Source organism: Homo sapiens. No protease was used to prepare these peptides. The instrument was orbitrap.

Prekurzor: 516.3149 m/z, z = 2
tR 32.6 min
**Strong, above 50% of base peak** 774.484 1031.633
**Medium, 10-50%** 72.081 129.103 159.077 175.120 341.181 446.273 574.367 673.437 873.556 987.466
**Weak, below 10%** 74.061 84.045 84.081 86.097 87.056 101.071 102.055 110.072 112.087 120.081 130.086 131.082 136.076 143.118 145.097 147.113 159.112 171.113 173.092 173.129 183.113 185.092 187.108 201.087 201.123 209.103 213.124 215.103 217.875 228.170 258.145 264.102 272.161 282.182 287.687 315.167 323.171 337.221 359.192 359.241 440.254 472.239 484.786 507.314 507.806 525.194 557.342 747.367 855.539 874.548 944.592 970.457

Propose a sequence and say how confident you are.
SAVTVKSAIR, probability 0.99

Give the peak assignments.
72.081: imm(V)
74.061: imm(T)
84.081: imm(K-NH3)
86.097: imm(L/I)
112.087: imm(R-NH3)
131.082: a(2)
143.118: internal AV-CO
159.077: b(2)
171.113: internal AV
173.129: internal VT-CO
175.120: y(1)
183.113: internal VT-H2O
201.123: internal VT
228.170: internal VK
258.145: b(3)
272.161: internal AVT
287.687: y(5) 2+
337.221: y(6) 2+
341.181: b(4)-H2O
359.192: b(4)
359.241: y(3)
440.254: b(5)-H2O
446.273: y(4)
507.314: parent-H2O 2+
507.806: parent-NH3 2+
557.342: y(5)-NH3
574.367: y(5)
673.437: y(6)
774.484: y(7)
855.539: y(8)-H2O
873.556: y(8)
944.592: y(9)

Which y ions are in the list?
y1, y3, y4, y5, y6, y7, y8 and y9.

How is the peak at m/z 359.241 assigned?
For m/z 359.241, the assignment is y(3): the last 3 residues (AIR), charge 1+.

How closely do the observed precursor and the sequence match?
A theoretical m/z of 516.3140 puts the error at +1.7 ppm.